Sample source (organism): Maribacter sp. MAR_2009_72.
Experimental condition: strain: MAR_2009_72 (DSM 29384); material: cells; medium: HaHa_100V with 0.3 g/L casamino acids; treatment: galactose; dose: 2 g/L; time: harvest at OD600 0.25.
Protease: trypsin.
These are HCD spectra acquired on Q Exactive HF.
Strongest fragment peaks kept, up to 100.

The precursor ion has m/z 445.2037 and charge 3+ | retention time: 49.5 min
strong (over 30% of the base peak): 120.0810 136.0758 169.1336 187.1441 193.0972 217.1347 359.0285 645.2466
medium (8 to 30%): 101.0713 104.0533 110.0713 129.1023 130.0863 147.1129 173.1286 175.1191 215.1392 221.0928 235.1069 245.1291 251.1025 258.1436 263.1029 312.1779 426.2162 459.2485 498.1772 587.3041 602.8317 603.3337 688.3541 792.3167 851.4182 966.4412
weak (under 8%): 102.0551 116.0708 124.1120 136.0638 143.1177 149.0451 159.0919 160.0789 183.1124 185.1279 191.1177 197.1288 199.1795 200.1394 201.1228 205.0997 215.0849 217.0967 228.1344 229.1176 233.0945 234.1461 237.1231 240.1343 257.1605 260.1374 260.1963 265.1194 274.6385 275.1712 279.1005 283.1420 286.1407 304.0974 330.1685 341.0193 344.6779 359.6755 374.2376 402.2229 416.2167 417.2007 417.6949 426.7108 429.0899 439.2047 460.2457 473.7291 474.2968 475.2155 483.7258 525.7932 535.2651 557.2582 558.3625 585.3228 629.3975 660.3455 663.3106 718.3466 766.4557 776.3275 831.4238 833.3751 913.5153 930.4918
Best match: GYFDYTQFHR
How sure: secure
Molecular formula: C63H80N16O17 | Calculated monoisotopic mass: 1332.5887 Da | Share of listed intensity explained: 41% | Bonds covered: 8 of 9 | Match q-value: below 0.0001 | From protein: Peptidyl-prolyl cis-trans isomerase (V1I91_14980, A0ABU7IWP7) | Position in protein: 111-120 | Order not fixed by the main ion series: G1-Y2
Interpreted peaks: 175.1191 is y1, 312.1779 is y2, 459.2485 is y3, 587.3041 is y4, 688.3541 is y5, 344.6779 is y5^2, 851.4182 is y6, 426.2162 is y6^2, 966.4412 is y7, 483.7258 is y7^2, 557.2582 is y8^2, 221.0928 is b2, 417.2007 is y6-18^2, 417.6949 is y6-17^2, 475.2155 is y7-17^2, 193.0972 is a2, 439.2047 is prec-18^3, 101.0713 is immonium Q, 110.0713 is immonium H, 120.0810 is immonium F, 136.0758 is immonium Y
Another precursor seems to contribute: LMTLDPGHFHAALVQK/4 at m/z 445.24, with 147.1129 is y1, 275.1712 is y2, 374.2376 is y3, 558.3625 is y5, 629.3975 is y6, 766.4557 is y7